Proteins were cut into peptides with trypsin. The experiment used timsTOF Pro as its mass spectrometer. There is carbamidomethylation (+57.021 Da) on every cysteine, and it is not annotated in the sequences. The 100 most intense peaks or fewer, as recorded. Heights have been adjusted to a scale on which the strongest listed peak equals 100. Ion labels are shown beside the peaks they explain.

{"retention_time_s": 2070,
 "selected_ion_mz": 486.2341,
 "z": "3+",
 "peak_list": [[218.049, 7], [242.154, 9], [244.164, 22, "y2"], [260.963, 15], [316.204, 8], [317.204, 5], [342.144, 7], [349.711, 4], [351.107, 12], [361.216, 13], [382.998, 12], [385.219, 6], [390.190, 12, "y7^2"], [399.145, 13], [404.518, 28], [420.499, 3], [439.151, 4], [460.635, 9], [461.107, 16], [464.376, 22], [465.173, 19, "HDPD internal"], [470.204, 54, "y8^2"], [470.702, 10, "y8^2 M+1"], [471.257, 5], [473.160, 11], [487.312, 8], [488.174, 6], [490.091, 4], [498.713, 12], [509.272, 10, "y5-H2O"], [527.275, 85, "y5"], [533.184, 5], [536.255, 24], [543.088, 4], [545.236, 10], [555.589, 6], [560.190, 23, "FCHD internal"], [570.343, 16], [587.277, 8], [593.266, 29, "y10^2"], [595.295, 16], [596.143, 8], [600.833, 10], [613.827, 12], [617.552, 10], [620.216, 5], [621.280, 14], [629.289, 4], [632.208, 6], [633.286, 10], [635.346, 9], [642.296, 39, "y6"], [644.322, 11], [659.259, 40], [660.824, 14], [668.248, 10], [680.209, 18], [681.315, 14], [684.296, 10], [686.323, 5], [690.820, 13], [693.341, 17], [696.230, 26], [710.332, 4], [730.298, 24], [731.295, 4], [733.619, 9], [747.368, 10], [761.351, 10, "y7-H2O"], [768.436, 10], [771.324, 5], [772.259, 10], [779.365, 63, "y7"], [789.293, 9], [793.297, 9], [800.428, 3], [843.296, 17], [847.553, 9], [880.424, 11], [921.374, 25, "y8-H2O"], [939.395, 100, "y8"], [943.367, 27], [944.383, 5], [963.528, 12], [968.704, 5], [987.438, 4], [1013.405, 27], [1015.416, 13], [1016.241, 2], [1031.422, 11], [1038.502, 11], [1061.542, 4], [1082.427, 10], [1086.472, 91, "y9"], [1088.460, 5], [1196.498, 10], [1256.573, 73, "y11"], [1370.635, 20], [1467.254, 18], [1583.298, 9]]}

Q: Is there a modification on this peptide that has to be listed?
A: None to report.

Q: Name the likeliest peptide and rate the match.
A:
1. SIAVFCHDPDAPK	almost certain, 99%

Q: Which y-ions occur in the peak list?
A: y2, y5, y6, y7, y8, y9, y10 and y11.